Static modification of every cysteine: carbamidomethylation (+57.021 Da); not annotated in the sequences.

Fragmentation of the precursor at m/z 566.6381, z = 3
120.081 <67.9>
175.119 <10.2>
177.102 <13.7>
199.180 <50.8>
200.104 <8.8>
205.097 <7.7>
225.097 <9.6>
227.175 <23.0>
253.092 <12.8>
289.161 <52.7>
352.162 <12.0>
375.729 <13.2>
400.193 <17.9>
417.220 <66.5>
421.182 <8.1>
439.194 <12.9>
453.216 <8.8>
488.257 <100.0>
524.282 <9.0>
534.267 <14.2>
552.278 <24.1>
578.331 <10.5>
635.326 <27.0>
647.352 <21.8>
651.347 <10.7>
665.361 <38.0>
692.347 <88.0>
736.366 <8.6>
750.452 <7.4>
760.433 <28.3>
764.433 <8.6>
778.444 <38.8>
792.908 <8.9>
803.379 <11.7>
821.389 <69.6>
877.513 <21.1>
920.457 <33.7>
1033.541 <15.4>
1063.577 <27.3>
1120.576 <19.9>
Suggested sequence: ILVDHSIVEGFAQGGR
Reliability: 0.99
Intensity explained: 93%
Cleavages seen: 12 of 15
Neutral mass: 1696.892 Da
Peak labels:
120.081 <67.9> (immonium F)
175.119 <10.2> (y1)
177.102 <13.7> (internal-GF-28)
199.180 <50.8> (a2)
200.104 <8.8> (internal-AQ)
205.097 <7.7> (internal-GF)
225.097 <9.6> (internal-HS)
227.175 <23.0> (b2)
253.092 <12.8> (internal-DH)
289.161 <52.7> (y3)
352.162 <12.0> (internal-VDH)
375.729 <13.2> (?)
400.193 <17.9> (y4-17)
417.220 <66.5> (y4)
421.182 <8.1> (?)
439.194 <12.9> (internal-VDHS)
453.216 <8.8> (?)
488.257 <100.0> (y5)
524.282 <9.0> (?)
534.267 <14.2> (?)
552.278 <24.1> (y11-17(2+))
578.331 <10.5> (b5)
635.326 <27.0> (y6)
647.352 <21.8> (b6-18)
651.347 <10.7> (?)
665.361 <38.0> (b6)
692.347 <88.0> (y7)
736.366 <8.6> (y14(2+))
750.452 <7.4> (a7)
760.433 <28.3> (b7-18)
764.433 <8.6> (?)
778.444 <38.8> (b7)
792.908 <8.9> (y15(2+))
803.379 <11.7> (y8-18)
821.389 <69.6> (y8)
877.513 <21.1> (b8)
920.457 <33.7> (y9)
1033.541 <15.4> (y10)
1063.577 <27.3> (b10)
1120.576 <19.9> (y11)

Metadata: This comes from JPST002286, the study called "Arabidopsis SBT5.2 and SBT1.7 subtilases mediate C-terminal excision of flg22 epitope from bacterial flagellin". Sample details: organism: Arabidopsis thaliana; strain: Columbia; material: native 2D gel piece of submerged culture medium; genotype: wild type; medium: B5 liquid medium with 1% sucrose; extract: in-gel Lys-C/trypsin digest. Enzyme used for proteolysis: trypsin. Peptides were fragmented with HCD and the spectra were recorded on Q Exactive.